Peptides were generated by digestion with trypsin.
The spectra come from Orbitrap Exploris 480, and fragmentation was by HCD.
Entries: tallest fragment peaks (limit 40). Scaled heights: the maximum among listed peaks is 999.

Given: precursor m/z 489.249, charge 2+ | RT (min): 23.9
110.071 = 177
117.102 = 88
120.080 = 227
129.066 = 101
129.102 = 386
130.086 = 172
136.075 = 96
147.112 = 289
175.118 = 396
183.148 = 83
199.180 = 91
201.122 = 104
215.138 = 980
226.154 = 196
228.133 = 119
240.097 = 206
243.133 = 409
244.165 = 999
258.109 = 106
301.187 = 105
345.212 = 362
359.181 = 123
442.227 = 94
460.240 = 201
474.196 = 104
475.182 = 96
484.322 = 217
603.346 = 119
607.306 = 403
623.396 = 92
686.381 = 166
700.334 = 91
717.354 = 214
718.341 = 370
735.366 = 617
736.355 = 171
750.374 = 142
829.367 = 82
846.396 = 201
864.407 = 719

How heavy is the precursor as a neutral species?
Evaluating 2 × (m/z − 1.00728) gives 976.483 Da.

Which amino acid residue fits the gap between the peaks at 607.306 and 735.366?
Measured gap 128.060 versus residue mass 128.059: a match to glutamine (Q).

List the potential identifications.
* IEQFDTPK, almost certain

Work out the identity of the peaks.
120.080: immonium F | 129.102: y1-H2O | 130.086: y1-NH3 | 147.112: y1 | 215.138: a2 | 226.154: y2-H2O | 240.097: int EQ-H2O | 243.133: b2 | 244.165: y2 | 258.109: int EQ | 345.212: y3 | 359.181: y6-H2O^2 | 442.227: y4-H2O | 460.240: y4 | 607.306: y5 | 717.354: y6-H2O | 718.341: y6-NH3 | 735.366: y6 | 846.396: y7-H2O | 864.407: y7

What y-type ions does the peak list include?
y1, y2, y3, y4, y5, y6 and y7.

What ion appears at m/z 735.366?
The signal at m/z 735.366 is annotated y6: the last 6 residues (QFDTPK), charge 1+.